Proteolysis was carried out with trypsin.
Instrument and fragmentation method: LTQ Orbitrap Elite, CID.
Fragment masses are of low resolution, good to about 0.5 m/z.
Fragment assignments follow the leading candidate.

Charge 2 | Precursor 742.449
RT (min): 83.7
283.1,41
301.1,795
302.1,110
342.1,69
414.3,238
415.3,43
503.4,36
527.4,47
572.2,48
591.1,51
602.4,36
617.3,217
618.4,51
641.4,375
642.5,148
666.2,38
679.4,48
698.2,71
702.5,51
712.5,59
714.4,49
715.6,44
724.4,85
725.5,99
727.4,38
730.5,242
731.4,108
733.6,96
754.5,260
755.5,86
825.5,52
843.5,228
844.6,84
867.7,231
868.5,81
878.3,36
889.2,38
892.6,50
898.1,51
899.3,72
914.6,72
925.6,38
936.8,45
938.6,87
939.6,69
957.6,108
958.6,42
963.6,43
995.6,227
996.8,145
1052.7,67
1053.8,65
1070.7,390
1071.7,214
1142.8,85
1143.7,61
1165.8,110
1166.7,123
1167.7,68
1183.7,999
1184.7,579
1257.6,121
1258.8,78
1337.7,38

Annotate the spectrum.
m/z 301.1: y3
m/z 414.3: y4
m/z 527.4: y5
m/z 641.4: y6
m/z 754.5: y7
m/z 867.7: y8
m/z 938.6: y9
m/z 995.6: y10
m/z 1142.8: y11
m/z 1257.6: y12
m/z 342.1: b3
m/z 617.3: b6
m/z 730.5: b7
m/z 843.5: b8
m/z 957.6: b9
m/z 1070.7: b10
m/z 1183.7: b11
m/z 1337.7: b13
m/z 283.1: y3-H2O
m/z 712.5: b7-H2O
m/z 825.5: b8-H2O
m/z 1052.7: b10-H2O
m/z 1165.8: b11-H2O
m/z 1166.7: b11-NH3
m/z 702.5: a7
m/z 733.6: parent-H2O²⁺
m/z 415.3: y4 iso1
m/z 618.4: b6 iso1
m/z 642.5: y6 iso1
m/z 731.4: b7 iso1
m/z 755.5: y7 iso1
m/z 844.6: b8 iso1
m/z 868.5: y8 iso1
m/z 958.6: b9 iso1
m/z 996.8: y10 iso1
m/z 1071.7: b10 iso1
m/z 1143.7: y11 iso1
m/z 1167.7: b11-NH3 iso1
m/z 1184.7: b11 iso1
m/z 1258.8: y12 iso1

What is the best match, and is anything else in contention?
ILDFGALINLLPGK
Certainty: 99%

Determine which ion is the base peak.
m/z 1183.7 is assigned as b11, that is, the first 11 residues (ILDFGALINLL), charge 1+.

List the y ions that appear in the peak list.
y3, y4, y5, y6, y7, y8, y9, y10, y11 and y12.